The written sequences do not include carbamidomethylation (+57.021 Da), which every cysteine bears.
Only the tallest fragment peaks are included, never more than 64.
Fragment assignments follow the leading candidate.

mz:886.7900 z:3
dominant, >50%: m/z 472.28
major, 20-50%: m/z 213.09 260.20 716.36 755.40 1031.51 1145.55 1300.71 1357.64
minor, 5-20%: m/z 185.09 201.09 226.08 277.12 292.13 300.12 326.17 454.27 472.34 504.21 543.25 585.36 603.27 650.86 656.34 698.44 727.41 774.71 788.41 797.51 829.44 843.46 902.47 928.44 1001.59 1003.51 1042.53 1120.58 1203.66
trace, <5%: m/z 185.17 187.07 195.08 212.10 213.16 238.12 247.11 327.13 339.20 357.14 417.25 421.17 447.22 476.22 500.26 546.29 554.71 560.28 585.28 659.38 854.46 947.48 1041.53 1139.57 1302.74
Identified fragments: 260.20 [y2+ +LK], 472.28 [y4+ +PD], 585.36 [y5+ +I], 698.44 [y6+ +L], 797.51 [y7+ +V], 1001.59 [y9+ +GF], 1203.66 [y11+ +SD], 1300.71 [y12+ +P], 650.86 [y12++], 201.09 [b2+ +AE], 543.25 [b5+ +ADR], 656.34 [b6+ +I], 755.40 [b7+ +V], 902.47 [b8+ +F], 1031.51 [b9+ +E], 1145.55 [b10+ +N], 1357.64 [b12+ +PD], 454.27 [y4-H2O+], 727.41 [a7+], 185.09 [internal-PS], 185.17 [internal-IV-CO], 187.07 [internal-AD], 212.10 [internal-NP], 213.09 [internal-PD], 213.16 [internal-IV], 277.12 [internal-FE], 300.12 [internal-DPS], 326.17 [internal-IPD], 327.13 [internal-NPD], 357.14 [internal-PSDG], 417.25 [internal-GFVL], 504.21 [internal-PSDGF], 603.27 [internal-PSDGFV]
Matches:
1) AEADRIVFENPDPSDGFVLIPDLK picked at isotope +1 | fairly high
Chemical formula: C120H185N29O39
Matched intensity: 76%
Protein match: m7GpppX diphosphatase (DCPS, Q96C86)
Observed mass: 2657.348 Da (M+1 peak)

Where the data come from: The specimen is from Homo sapiens. Experimental condition: material: cultured cells; fraction: HILIC fraction 11. The digesting enzyme was trypsin. For these spectra the fragmentation method was HCD.